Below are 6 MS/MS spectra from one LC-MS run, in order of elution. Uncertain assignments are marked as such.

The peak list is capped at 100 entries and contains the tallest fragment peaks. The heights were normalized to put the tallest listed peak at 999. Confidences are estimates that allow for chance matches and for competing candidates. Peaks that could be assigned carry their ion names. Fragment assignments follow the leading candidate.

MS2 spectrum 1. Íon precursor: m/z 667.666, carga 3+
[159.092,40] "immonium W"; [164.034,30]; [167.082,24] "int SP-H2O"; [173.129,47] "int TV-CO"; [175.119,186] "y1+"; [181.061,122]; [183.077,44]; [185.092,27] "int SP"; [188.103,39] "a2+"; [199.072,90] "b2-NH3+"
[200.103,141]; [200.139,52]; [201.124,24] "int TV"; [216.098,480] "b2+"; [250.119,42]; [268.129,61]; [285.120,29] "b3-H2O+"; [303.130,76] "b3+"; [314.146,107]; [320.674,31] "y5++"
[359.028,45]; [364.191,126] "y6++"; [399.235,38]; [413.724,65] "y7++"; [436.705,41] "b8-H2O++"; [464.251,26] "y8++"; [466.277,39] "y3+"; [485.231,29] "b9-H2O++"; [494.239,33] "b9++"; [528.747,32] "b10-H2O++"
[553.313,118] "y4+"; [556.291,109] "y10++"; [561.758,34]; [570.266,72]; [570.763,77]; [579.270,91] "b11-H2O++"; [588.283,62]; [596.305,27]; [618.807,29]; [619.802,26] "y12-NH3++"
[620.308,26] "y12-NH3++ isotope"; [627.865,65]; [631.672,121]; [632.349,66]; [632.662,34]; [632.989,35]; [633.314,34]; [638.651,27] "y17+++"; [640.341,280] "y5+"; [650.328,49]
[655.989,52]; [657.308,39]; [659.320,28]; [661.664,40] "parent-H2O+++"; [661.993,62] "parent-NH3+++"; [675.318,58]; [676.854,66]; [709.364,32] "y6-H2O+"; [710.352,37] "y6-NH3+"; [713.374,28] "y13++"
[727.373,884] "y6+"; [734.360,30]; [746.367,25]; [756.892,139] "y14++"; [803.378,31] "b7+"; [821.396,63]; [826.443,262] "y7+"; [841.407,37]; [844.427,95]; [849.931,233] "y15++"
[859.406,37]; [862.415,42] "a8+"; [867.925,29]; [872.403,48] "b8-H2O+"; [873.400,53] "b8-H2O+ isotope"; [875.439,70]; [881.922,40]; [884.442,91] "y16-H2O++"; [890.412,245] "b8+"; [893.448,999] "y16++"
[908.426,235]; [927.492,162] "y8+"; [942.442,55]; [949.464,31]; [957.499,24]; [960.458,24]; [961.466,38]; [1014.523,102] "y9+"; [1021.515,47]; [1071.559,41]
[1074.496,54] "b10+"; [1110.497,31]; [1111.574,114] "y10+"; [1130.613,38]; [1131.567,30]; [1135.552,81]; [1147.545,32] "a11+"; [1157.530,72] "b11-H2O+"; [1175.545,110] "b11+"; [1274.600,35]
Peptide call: SQSWSR[Methyl]GSPSTVSSSYKR 90%
Modified residues: methylation on R6; Formula: C84H133N27O30; Share of listed intensity explained: 69%

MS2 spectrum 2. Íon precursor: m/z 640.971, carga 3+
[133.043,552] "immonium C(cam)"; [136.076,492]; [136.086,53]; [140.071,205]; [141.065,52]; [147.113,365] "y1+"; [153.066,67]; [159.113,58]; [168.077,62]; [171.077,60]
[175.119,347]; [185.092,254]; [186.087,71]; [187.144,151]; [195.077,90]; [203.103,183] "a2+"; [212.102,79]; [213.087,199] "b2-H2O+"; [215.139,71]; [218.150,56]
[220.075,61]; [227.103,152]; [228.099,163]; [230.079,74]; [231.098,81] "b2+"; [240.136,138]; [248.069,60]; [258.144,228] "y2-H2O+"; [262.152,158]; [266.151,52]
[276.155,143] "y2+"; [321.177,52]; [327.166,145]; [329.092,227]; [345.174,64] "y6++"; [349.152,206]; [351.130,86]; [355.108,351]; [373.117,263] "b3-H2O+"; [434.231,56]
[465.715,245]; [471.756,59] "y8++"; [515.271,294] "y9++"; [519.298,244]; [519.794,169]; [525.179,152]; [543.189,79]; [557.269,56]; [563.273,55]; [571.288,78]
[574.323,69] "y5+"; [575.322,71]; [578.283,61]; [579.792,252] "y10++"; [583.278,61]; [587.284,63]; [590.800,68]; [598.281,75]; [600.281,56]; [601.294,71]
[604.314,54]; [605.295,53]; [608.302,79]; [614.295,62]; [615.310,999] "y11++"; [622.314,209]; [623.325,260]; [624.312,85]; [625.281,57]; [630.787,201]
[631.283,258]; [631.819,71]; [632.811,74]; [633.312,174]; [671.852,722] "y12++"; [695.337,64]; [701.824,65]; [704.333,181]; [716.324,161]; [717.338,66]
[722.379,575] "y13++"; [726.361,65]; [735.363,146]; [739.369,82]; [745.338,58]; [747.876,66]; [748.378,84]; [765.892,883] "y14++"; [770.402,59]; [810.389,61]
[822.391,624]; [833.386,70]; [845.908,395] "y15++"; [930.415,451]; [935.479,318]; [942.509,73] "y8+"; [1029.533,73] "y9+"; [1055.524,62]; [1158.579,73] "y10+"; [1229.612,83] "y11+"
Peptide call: ETC[Carbamidomethyl]STLAESPRN[Deamidated]GLQEK 95%
Modified residues: carbamidomethylation on C3 and deamidation on N12; Formula: C77H129N23O32S; Share of listed intensity explained: 40%; Protein: Enhancer of mRNA-decapping protein 4 (EDC4, Q6P2E9); Protein's organism: Homo sapiens

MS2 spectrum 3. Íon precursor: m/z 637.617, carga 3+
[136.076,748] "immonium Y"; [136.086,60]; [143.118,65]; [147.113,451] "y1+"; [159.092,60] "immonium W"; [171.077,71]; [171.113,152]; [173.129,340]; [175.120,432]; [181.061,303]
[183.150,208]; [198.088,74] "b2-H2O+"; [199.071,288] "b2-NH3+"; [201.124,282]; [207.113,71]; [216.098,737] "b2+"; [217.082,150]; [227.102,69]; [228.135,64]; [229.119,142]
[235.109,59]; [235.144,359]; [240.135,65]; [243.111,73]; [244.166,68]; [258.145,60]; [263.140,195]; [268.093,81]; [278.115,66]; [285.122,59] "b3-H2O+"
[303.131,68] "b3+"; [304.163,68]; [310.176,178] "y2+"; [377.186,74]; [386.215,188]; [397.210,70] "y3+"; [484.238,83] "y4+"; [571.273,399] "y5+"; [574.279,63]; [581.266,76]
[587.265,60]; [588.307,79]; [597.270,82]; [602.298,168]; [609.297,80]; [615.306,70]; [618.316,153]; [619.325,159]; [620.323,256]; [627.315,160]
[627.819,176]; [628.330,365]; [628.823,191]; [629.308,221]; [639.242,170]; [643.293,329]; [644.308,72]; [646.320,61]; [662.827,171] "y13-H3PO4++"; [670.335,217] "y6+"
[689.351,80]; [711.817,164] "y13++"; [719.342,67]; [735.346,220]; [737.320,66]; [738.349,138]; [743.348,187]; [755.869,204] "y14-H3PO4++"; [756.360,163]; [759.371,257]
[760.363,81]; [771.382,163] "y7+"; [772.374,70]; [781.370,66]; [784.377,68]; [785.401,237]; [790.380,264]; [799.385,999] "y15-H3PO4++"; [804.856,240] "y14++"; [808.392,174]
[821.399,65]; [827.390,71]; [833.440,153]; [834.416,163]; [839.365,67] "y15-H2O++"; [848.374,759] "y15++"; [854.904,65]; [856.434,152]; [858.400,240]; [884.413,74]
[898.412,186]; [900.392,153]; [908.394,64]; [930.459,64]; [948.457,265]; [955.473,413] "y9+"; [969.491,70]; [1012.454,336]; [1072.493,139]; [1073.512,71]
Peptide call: SQSWSRGS[Phospho]PSTVSSSYK 95%
Modified residues: phosphorylation on S8; Formula: C77H120N23O32P; Share of listed intensity explained: 37%

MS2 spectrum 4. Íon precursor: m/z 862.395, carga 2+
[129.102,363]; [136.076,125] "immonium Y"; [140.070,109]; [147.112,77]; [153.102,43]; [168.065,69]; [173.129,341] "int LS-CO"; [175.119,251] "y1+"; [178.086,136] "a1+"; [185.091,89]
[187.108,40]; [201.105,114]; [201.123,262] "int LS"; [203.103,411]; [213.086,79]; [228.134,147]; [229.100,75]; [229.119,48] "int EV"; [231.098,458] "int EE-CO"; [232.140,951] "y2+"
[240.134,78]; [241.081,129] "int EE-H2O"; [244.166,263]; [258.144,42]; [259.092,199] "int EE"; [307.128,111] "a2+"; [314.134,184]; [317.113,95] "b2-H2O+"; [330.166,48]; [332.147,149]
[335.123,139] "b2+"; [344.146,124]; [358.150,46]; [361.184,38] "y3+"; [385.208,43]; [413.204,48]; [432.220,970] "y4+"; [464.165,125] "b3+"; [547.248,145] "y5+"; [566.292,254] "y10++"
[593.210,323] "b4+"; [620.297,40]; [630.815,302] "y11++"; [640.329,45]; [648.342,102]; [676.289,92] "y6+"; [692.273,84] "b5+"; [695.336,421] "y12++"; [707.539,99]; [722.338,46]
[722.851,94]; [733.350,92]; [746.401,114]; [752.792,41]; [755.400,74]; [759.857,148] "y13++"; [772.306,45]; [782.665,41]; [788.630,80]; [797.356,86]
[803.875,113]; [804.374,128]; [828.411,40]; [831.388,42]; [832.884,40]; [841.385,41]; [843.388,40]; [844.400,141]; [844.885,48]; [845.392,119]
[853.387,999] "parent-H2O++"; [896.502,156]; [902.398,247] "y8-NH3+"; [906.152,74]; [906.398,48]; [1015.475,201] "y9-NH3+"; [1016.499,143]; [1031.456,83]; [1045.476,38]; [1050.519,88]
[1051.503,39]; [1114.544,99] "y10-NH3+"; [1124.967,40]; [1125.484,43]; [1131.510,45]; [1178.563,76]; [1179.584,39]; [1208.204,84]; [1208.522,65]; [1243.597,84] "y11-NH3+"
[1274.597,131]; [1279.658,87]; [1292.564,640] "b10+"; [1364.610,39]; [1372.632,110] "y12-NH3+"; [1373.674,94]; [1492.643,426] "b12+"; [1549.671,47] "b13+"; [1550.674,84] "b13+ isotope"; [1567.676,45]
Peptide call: [Acetyl]-YEEEVLSREDAEGR 85%
Modified residues: acetylation on the N-terminus; Formula: C71H110N20O30; Share of listed intensity explained: 61%

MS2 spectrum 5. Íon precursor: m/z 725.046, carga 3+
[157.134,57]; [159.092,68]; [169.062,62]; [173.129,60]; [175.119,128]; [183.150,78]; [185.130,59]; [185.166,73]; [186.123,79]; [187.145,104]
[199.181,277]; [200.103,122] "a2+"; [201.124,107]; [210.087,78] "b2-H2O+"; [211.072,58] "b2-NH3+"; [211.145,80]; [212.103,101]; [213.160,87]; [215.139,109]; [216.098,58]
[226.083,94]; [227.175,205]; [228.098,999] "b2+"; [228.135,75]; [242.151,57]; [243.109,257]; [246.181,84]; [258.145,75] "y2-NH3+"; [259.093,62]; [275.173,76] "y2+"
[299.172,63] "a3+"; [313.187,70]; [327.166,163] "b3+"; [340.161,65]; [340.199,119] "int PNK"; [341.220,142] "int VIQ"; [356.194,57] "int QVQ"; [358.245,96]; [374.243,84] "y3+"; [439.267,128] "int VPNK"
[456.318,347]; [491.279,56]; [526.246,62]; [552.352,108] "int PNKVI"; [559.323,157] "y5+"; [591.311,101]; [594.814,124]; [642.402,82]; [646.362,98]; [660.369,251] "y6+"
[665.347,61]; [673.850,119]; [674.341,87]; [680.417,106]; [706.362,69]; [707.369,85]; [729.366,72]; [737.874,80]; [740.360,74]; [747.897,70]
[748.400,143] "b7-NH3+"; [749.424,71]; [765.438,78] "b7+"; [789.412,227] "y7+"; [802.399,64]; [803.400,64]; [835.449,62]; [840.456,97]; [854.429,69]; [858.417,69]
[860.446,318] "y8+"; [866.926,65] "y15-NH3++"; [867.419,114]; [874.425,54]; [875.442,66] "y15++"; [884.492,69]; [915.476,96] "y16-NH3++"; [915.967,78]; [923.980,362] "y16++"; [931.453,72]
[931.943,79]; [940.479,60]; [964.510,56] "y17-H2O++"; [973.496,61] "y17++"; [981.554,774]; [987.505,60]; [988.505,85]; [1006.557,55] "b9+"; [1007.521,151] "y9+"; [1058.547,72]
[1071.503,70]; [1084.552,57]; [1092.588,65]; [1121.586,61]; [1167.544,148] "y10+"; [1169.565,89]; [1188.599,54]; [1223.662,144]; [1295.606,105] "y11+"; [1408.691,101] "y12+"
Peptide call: [Acetyl]-ANVPNKVIQC[Carbamidomethyl]FAETGQVQK 85%
Modified residues: acetylation on the N-terminus and carbamidomethylation on C10; Formula: C94H153N27O30S; Share of listed intensity explained: 41%

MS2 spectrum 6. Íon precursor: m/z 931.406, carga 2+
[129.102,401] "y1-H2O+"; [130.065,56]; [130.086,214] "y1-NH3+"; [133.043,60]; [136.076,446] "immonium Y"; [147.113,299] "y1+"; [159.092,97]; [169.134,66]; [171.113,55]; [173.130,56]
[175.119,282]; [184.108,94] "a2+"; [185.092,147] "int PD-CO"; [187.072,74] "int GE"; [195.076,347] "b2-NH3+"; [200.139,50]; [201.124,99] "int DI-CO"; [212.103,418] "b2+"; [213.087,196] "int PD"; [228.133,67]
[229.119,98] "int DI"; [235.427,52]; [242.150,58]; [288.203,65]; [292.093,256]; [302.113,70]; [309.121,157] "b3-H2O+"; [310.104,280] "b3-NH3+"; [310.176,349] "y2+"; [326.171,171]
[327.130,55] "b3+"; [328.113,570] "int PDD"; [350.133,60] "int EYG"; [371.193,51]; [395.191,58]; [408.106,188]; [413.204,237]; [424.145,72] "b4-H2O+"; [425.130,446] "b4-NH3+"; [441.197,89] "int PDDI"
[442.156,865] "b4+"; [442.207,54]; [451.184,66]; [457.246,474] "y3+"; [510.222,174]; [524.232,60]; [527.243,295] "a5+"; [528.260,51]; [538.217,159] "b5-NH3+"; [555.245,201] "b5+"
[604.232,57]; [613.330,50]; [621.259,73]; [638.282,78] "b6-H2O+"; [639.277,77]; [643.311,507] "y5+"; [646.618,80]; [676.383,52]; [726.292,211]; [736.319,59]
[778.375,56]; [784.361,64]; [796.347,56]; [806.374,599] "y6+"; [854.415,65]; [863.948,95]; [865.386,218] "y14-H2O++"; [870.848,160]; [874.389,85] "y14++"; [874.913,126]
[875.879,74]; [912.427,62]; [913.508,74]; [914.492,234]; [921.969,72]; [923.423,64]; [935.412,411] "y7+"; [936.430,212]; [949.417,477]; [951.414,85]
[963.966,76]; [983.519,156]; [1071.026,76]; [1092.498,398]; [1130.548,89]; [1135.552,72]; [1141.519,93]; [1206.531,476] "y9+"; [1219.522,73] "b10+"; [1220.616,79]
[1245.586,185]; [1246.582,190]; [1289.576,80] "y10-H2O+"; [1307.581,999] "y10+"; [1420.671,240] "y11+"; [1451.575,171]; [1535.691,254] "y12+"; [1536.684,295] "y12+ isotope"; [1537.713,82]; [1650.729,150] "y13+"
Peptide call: NPDDITQE[Methyl]EYGEFYK 65%; else NPDDITQEE[Methyl]YGEFYK 25%

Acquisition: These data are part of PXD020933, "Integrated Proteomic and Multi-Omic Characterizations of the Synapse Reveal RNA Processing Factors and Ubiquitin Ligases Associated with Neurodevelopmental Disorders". Organisms in this study: Homo sapiens and Mus musculus. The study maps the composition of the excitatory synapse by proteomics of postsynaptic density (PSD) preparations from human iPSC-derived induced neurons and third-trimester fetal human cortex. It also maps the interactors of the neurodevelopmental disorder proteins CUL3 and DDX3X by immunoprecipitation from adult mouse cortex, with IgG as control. Recorded for this sample: strain: hiPSC-derived induced neurons; material: induced neurons; time: 3 weeks; extract: postsynaptic density fraction. Cleaved with trypsin. Fragment spectra were generated by HCD and measured on Q Exactive.